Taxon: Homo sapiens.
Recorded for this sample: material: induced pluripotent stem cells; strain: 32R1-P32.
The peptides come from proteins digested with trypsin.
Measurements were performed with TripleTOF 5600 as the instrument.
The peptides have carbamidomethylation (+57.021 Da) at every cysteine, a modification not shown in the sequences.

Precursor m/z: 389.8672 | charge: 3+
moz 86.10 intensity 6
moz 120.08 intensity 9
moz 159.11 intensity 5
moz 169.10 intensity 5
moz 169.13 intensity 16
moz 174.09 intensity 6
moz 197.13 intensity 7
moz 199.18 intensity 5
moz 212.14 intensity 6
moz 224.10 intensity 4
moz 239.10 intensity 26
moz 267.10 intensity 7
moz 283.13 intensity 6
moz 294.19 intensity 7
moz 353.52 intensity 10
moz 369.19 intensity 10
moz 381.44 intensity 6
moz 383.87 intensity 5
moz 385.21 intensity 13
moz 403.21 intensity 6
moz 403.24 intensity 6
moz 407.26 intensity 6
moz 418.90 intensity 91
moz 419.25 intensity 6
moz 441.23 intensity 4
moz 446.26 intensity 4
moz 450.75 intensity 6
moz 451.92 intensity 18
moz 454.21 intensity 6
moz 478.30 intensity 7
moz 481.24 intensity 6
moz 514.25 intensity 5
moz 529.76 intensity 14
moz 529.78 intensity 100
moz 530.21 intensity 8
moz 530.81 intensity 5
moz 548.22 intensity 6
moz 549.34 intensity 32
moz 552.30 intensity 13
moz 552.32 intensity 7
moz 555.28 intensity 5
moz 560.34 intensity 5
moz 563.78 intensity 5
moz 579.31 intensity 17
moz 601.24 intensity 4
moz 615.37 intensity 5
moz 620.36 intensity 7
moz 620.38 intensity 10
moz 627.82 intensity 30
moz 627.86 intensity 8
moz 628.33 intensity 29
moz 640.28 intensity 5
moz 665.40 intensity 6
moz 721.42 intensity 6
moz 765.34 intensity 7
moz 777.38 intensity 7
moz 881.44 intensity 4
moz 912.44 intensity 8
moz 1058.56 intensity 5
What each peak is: 407.26 = y3 +FLK | 478.30 = y4 +A | 549.34 = y5 +A | 620.38 = y6 +A | 721.42 = y7 +T | 881.44 = y8 +C | 441.23 = y8^2 | 548.22 = b6 | 601.24 = b7-H2O | 383.87 = p-H2O^3 | 86.10 = immonium L/I | 120.08 = immonium F
Best hit: SAGACTAAAFLK 90%
Chemical formula: C50H82N14O16S
Theoretical neutral mass: 1166.5754 Da
Precursor error: +3.7 ppm
Matched intensity: 15%
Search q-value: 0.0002
Source protein: Cytosol aminopeptidase (LAP3, P28838)
Organism: Homo sapiens
Measured neutral mass: 1166.580 Da